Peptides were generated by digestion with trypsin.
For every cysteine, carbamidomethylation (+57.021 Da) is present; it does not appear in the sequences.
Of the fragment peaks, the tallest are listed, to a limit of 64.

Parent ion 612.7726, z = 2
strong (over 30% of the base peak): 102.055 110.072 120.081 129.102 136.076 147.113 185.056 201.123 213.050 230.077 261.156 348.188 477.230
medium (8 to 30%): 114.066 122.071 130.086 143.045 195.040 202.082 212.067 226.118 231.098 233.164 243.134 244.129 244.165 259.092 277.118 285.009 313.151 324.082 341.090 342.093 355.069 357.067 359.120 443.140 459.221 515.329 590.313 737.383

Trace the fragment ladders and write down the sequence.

A precursor at m/z 612.7726 with charge 2+ means a neutral mass of 1223.531 Da.

Stepping through the y ions from the C-terminus, beginning from water plus a proton (19.018):
y1 147.113: +128.095 = K
y2 261.156: +114.043 = N
y3 348.188: +87.032 = S
y4 477.230: +129.042 = E
y5 590.313: +113.083 = L/I
y6 737.383: +147.070 = F
Beyond the last y ion, up to the whole peptide (MH+): 487.15 = an unread stretch

Reading the b ions from the N-terminus, with a proton (1.007) as the start:
b2 230.077: +229.070 = a gap that may be D + N (this step gives no order)
b3 359.120: +129.043 = E

b 359.120 plus y 737.383 differs from the neutral mass plus two protons by 129.04 = E

The steps fix {229.070}EEFLESNK, where a mass stands for residues that they leave open. Each L may be isoleucine.

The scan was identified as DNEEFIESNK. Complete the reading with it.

229.070 = DN (calculated 229.070)
Total: 1223.531 Da calculated, 1223.531 Da from the precursor.

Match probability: 99%
Peak annotations: 129.102 [y1-H2O+], 230.077 [b2+], 348.188 [y3+], 147.113 [y1+], 120.081 [imm F], 477.230 [y4+], 261.156 [y2+], 102.055 [imm E], 213.050 [b2-NH3+], 737.383 [y6+], 342.093 [b3-NH3+], 590.313 [y5+], 459.221 [y4-H2O+], 202.082 [a2+], 259.092 [internal-EE], 130.086 [y1-NH3+], 212.067 [b2-H2O+], 359.120 [b3+], 244.129 [y2-NH3+], 231.098 [internal-EE-CO], 277.118 [internal-EF], 243.134 [internal-IE]